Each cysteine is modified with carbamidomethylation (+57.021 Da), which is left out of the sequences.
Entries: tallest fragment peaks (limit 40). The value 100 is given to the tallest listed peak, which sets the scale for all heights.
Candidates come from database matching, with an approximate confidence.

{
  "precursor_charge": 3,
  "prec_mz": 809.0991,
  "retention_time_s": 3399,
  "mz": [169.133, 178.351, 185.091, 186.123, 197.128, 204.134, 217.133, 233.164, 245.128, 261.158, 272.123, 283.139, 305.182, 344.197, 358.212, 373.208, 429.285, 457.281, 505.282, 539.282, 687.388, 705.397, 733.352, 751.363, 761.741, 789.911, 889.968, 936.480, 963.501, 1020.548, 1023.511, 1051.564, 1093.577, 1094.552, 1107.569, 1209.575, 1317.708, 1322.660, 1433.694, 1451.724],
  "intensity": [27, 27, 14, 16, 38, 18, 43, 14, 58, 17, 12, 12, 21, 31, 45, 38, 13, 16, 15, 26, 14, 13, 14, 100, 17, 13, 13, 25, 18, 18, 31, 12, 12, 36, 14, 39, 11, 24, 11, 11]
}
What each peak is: {"204.134": "y2+", "305.182": "y3+", "539.282": "y5+", "751.363": "y7+", "936.480": "y9+", "1023.511": "y10+", "1094.552": "y11+", "1209.575": "y12+", "1322.660": "y13+", "197.128": "b2+", "344.197": "b3+", "457.281": "b4+", "705.397": "b6+", "186.123": "y2-H2O+", "733.352": "y7-H2O+", "1433.694": "y14-NH3+", "687.388": "b6-H2O+", "169.133": "a2+", "429.285": "a4+", "217.133": "internal PF-CO", "233.164": "internal FL-CO", "245.128": "internal PF", "261.158": "internal FL", "358.212": "internal PFL", "505.282": "internal PFLF"}
Possible identities: {"VPFLFTVK(+43.01)QLDASGKPDSFTGK": "65%", "something else": "35%"}
Precursor neutral mass: 2424.275 Da

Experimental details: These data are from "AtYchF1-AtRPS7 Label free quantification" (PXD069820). The specimen is from Arabidopsis thaliana. Sample details: material: whole seedlings; time: 11 days old. The peptides come from proteins digested with trypsin. Which instrument and fragmentation? Orbitrap Fusion Lumos and HCD.